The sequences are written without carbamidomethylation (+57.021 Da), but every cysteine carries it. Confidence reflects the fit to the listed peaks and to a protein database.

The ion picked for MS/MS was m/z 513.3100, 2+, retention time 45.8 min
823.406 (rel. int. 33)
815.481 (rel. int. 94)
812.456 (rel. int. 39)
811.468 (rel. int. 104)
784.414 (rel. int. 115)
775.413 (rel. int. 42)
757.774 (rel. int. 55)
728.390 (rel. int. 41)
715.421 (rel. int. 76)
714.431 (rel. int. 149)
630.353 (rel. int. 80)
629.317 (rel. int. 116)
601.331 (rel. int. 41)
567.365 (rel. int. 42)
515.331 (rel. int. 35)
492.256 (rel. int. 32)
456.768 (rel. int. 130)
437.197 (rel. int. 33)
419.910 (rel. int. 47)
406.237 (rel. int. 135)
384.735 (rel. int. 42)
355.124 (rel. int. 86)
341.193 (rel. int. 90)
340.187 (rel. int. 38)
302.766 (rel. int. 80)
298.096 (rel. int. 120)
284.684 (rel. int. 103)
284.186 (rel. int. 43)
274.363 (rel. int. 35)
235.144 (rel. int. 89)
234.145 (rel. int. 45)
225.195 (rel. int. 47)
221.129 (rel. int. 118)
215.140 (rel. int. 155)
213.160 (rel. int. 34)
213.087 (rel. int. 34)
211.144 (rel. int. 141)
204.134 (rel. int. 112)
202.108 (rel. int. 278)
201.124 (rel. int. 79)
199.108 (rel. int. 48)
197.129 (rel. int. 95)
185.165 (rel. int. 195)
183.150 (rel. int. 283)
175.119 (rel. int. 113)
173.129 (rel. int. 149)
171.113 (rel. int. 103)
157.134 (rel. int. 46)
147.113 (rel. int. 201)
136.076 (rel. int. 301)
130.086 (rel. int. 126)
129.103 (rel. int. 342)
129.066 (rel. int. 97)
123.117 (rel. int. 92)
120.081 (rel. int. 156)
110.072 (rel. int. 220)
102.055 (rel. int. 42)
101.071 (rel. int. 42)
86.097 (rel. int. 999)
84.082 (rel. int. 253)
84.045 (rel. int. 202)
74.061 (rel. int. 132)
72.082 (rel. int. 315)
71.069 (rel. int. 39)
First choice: IPTFILHGK, 99%
PTMs: none; Theoretical neutral mass: 1024.6070 Da; Precursor mass error: -1.5 ppm; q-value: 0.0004; Neutral mass: 1024.605 Da
Identified fragments: imm(L/I) at 86.097, y1-H2O at 129.103, a2 at 183.150, imm(K-NH3) at 84.082, imm(H) at 110.072, y1 at 147.113, imm(F) at 120.081, y6 at 714.431, b2 at 211.144, imm(T) at 74.061, y8 2+ at 456.768, y1-NH3 at 130.086, y2 at 204.134, y7 at 815.481, y3 at 341.193, y5 2+ at 284.186, y5 at 567.365

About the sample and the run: Sample species: Drosophila melanogaster. Experimental condition: material: flight muscle. Proteolytic enzyme: trypsin. Instrument: Q Exactive HF, HCD.